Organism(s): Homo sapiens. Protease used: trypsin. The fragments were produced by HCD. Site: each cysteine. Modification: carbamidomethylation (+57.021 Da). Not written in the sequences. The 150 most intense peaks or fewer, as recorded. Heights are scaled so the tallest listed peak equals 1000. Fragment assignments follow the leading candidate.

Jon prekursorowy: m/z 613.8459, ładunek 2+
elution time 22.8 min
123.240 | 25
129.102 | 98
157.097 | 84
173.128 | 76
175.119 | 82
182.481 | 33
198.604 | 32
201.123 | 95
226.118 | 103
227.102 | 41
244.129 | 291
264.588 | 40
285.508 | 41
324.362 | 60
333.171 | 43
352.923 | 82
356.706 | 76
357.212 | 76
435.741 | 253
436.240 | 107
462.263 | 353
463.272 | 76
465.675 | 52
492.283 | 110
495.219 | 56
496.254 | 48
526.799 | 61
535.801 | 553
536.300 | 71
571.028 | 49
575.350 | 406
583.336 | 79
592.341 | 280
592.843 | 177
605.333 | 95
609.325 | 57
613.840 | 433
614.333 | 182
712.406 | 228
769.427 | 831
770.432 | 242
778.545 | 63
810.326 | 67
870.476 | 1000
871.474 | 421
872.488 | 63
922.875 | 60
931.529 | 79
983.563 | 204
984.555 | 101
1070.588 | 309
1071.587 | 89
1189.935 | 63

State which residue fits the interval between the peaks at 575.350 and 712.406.
The spacing of 137.056 matches histidine (H), whose residue mass is 137.059.

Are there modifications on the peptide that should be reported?
Yes, record carbamylation on the N-terminus.

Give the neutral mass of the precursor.
Applying (m/z − 1.00728) × 2 yields 1225.677 Da.

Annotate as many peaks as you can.
175.119 (y1), 462.263 (y4), 575.350 (y5), 712.406 (y6), 356.706 (y6(2+)), 769.427 (y7), 870.476 (y8), 435.741 (y8(2+)), 983.563 (y9), 492.283 (y9(2+)), 1070.588 (y10), 535.801 (y10(2+)), 157.097 (b1), 244.129 (b2), 526.799 (y10-H2O(2+)), 226.118 (b2-H2O), 129.102 (a1), 605.333 (precursor-NH3(2+)), 613.840 (precursor(2+)), 173.128 (int(SL-CO)), 201.123 (int(SL)), 436.240 (y8(2+) isotope), 536.300 (y10(2+) isotope), 770.432 (y7 isotope), 871.474 (y8 isotope), 1071.587 (y10 isotope)

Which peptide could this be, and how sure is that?
(carb)-LSLTGHISTVR
Confidence: secure, 99%

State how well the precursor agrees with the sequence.
The error is -0.5 ppm, given a calculated m/z of 613.8462.

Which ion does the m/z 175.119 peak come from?
The ion at m/z 175.119 is y1, corresponding to the last residue (R), charge 1+.